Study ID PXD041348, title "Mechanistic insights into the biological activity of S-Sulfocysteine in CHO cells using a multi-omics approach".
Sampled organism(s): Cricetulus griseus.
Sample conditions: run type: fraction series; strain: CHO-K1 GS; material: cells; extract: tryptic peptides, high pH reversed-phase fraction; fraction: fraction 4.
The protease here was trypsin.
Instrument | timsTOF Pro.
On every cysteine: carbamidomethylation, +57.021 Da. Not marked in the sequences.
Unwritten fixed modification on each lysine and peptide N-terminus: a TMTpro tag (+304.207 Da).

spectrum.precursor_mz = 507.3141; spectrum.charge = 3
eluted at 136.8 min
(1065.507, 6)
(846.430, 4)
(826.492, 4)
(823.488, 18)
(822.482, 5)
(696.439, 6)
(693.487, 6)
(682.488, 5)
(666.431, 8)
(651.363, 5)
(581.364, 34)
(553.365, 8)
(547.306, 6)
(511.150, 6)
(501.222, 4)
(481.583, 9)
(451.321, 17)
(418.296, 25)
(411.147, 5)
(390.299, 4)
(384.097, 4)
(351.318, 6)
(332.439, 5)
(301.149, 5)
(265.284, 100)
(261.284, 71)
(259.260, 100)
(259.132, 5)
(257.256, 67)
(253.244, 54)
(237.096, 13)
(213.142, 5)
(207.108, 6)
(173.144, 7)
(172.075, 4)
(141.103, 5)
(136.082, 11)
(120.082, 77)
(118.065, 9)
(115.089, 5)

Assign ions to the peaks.
  120.082 immonium F
  390.299 a1
  418.296 b1
  451.321 y1
  553.365 a2
  581.364 b2
  823.488 b4
  826.492 y4

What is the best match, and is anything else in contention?
LYIEFVK
Estimated probability: 98%
Close rivals: nothing close

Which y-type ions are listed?
y1 and y4.

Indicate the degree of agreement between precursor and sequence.
Calc. m/z 507.3175, error -6.7 ppm.